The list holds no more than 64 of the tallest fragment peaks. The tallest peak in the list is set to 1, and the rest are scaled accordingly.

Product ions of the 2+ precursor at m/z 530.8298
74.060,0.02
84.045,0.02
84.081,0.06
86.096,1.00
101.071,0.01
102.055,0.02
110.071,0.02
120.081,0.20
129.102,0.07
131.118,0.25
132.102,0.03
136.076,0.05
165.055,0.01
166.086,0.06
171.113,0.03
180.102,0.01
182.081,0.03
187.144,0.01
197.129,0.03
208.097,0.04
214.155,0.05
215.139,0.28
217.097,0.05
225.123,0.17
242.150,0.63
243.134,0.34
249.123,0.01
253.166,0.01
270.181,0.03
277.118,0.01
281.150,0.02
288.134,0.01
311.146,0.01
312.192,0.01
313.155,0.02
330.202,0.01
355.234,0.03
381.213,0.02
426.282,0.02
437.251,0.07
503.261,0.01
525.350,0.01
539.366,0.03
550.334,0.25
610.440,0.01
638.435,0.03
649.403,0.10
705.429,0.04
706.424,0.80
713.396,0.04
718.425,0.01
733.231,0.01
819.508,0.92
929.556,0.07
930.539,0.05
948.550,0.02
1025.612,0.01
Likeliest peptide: LQIGVIRVY 99%
Mods: none
Elemental formula: C50H85N13O12
Calculated mass: 1059.6441 Da
Precursor mass error: +0.9 ppm
Intensity explained: 69%
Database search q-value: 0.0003
Organism: Homo sapiens
What each peak is:
- immonium Q-NH3, 84.045
- immonium L/I, 86.096
- immonium Q, 101.071
- immonium Y, 136.076
- internal IG, 171.113
- y1, 182.081
- a2, 214.155
- b2-NH3, 225.123
- b2, 242.150
- internal IGV, 270.181
- y2, 281.150
- b3, 355.234
- internal GVIR, 426.282
- y3, 437.251
- y4, 550.334
- y5, 649.403
- y6, 706.424
- y7, 819.508
- y8-NH3, 930.539

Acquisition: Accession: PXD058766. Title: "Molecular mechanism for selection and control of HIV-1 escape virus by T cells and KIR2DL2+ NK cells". The study covers Homo sapiens and Human immunodeficiency virus 1. The study examines how HLA-C*12:02-restricted CD8+ T cells select an HIV-1 Pol escape mutant (PolV472A) and how KIR2DL2+ NK cells recognise cells infected with it. HLA class I immunopeptidomes were profiled from CD4.221-C*12:02 cells infected with wild-type NL4-3 or the PolV472A mutant virus, each sample split into odd and even HPLC fraction pools. Sample conditions: strain: CD4.221-C*12:02; material: B lymphoblastoid cells; treatment: HIV-1 NL4-3 PolV472A infection; genotype: virus Pol V472A mutant; time: 3 days post infection; extract: HLA class I peptides (W6/32 immunoprecipitation); fraction: even fraction pool. A protease was not used on the sample before the peptides were measured. The mass spectrometer was Q Exactive HF.